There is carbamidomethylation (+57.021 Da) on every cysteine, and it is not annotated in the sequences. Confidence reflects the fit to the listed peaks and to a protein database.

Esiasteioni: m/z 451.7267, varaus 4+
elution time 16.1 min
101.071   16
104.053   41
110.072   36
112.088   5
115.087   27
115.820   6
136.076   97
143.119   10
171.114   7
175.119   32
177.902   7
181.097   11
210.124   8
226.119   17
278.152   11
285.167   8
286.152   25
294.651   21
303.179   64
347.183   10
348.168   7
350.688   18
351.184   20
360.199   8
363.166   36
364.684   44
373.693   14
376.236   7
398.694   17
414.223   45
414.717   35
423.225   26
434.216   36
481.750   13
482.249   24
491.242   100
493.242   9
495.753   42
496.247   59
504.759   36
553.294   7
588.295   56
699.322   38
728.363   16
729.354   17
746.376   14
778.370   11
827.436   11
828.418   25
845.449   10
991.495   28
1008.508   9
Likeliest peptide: (pyro)-QVHPFHVYPQPGMQR (near certain, 99%)
Calculated monoisotopic mass: 1802.8675 Da
Bond coverage: 9 of 14
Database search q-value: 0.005
Species: Homo sapiens
Annotated peaks: {"y_1": 175.119, "y_2": 303.179, "y_3": 434.216, "y_4": 491.242, "y_5": 588.295, "y_5^2": 294.651, "b_3": 348.168, "b_6": 729.354, "b_7": 828.418, "b_7^2": 414.717, "b_8": 991.495, "b_8^2": 496.247, "y_2-18": 285.167, "y_2-17": 286.152, "y_6-17": 699.322, "y_7-17^2": 398.694, "internal-PQ": 226.119, "imm(Q)": 101.071, "imm(M)": 104.053, "imm(H)": 110.072, "imm(R-17)": 112.088, "imm(Y)": 136.076}

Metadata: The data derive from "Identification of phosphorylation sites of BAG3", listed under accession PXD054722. The sample originates from Homo sapiens. The study asks which BAG3 residues are phosphorylated by CaMKII, a kinase activated during proteasome inhibition. FLAG-tagged BAG3 was co-expressed in HEK293 cells with an empty Myc vector or with CaMKIIβ or CaMKIIδ (D-S) Myc constructs. BAG3 was then immunopurified and its phosphosites were mapped by LC-MS/MS. The sample: strain: HEK293; material: cells; genotype: BAG3-FLAG + CaMKIIβ(D-S)-Myc overexpression; extract: anti-FLAG immunoprecipitate, BAG3 gel band, trypsin digest. The protein sample was treated with trypsin for digestion. Fragment spectra were generated by HCD and measured on Q Exactive.